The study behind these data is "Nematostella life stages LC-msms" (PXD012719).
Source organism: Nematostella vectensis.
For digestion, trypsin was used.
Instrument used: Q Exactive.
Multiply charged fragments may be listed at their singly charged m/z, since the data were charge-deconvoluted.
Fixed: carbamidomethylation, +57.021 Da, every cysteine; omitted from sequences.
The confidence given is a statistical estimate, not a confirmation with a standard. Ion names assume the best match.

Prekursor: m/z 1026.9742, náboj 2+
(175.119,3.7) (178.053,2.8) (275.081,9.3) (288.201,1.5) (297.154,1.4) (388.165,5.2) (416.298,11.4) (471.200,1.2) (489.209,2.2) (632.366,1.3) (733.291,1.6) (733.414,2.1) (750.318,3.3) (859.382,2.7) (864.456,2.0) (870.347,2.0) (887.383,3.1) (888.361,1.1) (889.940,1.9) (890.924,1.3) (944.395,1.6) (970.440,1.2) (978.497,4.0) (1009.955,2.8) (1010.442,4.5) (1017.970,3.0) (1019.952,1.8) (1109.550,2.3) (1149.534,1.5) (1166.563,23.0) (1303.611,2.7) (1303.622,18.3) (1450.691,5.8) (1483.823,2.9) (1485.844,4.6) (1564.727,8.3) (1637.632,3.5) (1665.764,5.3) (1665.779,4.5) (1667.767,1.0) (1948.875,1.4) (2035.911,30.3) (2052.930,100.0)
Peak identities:
175.119 y1
288.201 y2
416.298 y3
632.366 y5
733.414 y6
864.456 y7
978.497 y8
1109.550 y9
1166.563 y10
1303.622 y11
1450.691 y12
1564.727 y13
1665.779 y14
889.940 y15^2
275.081 b2
388.165 b3
489.209 b4
750.318 b6
887.383 b7
944.395 b8
1637.632 b14
1149.534 y10-NH3
471.200 b4-H2O
733.291 b6-NH3
870.347 b7-NH3
859.382 a7
1017.970 prec-H2O^2
2052.930 prec
Candidate sequences:
#1 NCLTNFHGMNMTTDKLR 99%
Modifications: only the fixed ones
Formula: C84H137N27O27S3
Precursor error: -0.0 ppm
Organism: Nematostella vectensis